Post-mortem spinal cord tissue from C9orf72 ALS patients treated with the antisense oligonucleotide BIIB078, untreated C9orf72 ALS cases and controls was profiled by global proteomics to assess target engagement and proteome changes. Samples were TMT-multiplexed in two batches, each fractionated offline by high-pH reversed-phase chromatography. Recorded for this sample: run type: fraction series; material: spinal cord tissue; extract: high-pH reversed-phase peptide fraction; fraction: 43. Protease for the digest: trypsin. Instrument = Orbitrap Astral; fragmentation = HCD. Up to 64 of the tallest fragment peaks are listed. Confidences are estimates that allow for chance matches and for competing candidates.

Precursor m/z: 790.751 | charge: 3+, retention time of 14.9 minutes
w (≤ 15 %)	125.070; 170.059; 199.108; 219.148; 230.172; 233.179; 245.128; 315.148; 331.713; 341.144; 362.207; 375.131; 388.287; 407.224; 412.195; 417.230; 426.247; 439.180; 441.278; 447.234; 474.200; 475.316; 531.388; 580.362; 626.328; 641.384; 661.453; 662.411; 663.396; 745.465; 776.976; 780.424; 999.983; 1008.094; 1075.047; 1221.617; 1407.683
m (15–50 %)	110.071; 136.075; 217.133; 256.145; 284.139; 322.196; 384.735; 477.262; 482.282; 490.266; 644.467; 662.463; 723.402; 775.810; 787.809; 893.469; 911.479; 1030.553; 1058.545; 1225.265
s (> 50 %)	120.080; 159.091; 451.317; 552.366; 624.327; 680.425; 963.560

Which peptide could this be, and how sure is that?
[+304.2071]-GDFVTSFYWPWQTK[+304.2071] - firm

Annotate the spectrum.
y1 at 451.317; y2 at 552.366; y3 at 680.425; y5 at 963.560; y5²⁺ at 482.282; b2 at 477.262; b3 at 624.327; b4 at 723.402; b6 at 911.479; b7 at 1058.545; b8 at 1221.617; b9 at 1407.683; y3-H2O at 662.411; y3-NH3 at 663.396; y3-H2O²⁺ at 331.713; b6-H2O at 893.469; a7 at 1030.553; int WP-CO at 256.145; int WP at 284.139; int PWQ at 412.195; imm F at 120.080; imm Y at 136.075; imm W at 159.091

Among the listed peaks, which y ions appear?
y1, y2, y3 and y5.

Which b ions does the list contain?
b2, b3, b4, b6, b7, b8 and b9.

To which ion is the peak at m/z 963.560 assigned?
m/z 963.560 is assigned as y5, that is, the last 5 residues (PWQTK), charge 1+.